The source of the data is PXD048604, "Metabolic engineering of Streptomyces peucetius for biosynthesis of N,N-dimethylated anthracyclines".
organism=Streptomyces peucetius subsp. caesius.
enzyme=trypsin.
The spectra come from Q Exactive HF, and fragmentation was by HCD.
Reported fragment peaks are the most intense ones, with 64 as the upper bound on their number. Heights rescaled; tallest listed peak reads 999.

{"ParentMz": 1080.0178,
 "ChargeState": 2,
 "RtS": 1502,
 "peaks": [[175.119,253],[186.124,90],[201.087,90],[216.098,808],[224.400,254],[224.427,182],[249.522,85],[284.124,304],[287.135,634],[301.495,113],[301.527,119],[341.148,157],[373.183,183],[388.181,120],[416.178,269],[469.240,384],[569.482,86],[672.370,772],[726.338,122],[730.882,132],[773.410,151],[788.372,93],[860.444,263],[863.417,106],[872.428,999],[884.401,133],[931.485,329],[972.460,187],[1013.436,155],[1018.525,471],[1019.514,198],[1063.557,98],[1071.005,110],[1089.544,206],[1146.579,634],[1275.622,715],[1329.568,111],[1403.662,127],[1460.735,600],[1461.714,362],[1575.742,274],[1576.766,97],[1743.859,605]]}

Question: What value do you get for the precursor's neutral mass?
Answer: The m/z less the proton mass (1.00728), all multiplied by 2, is 2158.021 Da.

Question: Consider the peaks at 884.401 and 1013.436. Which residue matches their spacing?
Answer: The residue matching the gap of 129.035 is glutamate (E), residue mass 129.043.

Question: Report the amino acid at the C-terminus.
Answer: Arginine (R)

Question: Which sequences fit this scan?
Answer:
  SQAEPADGKEGASASTPSLAER	0.99

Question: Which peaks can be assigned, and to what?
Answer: 175.12 -> y1 +R | 672.37 -> y6 | 773.41 -> y7 +T | 860.44 -> y8 +S | 931.49 -> y9 +A | 1018.53 -> y10 +S | 1089.54 -> y11 +A | 1146.58 -> y12 +G | 1275.62 -> y13 +E | 1460.74 -> y15 +GK | 730.88 -> y15++ | 1575.74 -> y16 +D | 788.37 -> y16++ | 1743.86 -> y18 +PA | 872.43 -> y18++ | 972.46 -> y20++ +AE | 216.10 -> b2 +SQ | 287.14 -> b3 +A | 416.18 -> b4 +E | 884.40 -> b9 | 1013.44 -> b10 +E | 863.42 -> y18-H2O++ | 388.18 -> a4 | 1071.01 -> prec-H2O++ | 186.12 -> GK internal | 201.09 -> AE internal | 284.12 -> PAD internal | 341.15 -> PADG internal | 469.24 -> PADGK internal

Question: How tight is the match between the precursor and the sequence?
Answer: The calculated m/z comes out at 1080.0142, for an error of +3.3 ppm.